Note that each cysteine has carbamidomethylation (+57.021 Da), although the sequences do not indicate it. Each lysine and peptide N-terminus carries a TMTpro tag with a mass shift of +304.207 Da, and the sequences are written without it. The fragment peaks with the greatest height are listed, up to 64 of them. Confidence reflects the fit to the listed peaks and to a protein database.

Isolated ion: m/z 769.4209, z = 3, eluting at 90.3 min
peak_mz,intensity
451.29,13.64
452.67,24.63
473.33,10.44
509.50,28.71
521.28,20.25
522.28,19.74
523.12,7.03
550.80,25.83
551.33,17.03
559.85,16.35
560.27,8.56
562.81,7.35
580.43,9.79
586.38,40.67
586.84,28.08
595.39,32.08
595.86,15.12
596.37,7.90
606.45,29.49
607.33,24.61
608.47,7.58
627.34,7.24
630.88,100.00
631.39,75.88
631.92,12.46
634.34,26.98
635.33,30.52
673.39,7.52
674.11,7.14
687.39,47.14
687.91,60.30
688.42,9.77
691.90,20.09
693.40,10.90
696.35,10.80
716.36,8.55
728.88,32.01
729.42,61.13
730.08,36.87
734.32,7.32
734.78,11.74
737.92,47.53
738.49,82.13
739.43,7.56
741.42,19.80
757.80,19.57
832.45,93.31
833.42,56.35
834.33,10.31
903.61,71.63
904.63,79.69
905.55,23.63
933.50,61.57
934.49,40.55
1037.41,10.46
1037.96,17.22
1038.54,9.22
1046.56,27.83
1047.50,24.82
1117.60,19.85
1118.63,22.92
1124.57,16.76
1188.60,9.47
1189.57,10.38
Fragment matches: y5 (473.33), y8 (832.45), y9 (933.50), y10 (1046.56), y11 (1117.60), y12 (1188.60), b5 (904.63), b5^2 (452.67), b6^2 (509.50), b7 (1118.63), b8 (1189.57), b9^2 (630.88), b10^2 (687.39), b11^2 (737.92), b17^2 (1037.96), y8 isotope (833.42), b5 isotope (905.55), y9 isotope (934.49)
Ranked matches:
  LYGHELTAALTPFDAGLGR (secure, 99%)
Modified residues: only the fixed ones; Elemental formula: C99[13C]7H165N25[15N]2O30; Monoisotopic mass: 2305.2391 Da; Error: +0.8 ppm; Explained intensity: 41%; Backbone bonds with an ion: 9 of 18; Source protein: Aminomethyltransferase (gcvT, A0A291QGS8); Residues: 242-260; Neutral mass: 2305.241 Da; Stretches of unproven order: L1-E5, P12-D14, A15-L17, G18-R19

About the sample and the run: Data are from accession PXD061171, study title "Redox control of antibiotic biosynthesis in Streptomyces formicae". Sample source (organism): Streptomyces formicae. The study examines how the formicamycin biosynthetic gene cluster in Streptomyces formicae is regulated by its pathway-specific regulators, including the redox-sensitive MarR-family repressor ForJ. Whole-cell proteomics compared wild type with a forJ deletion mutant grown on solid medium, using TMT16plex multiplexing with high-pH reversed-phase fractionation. The sample: material: whole-cell biomass; medium: SFM agar; time: 5 days growth. Digestion was done with trypsin. Fragment spectra were generated by CID and measured on Orbitrap Eclipse. The fragment scans are low resolution (about ±0.5 m/z).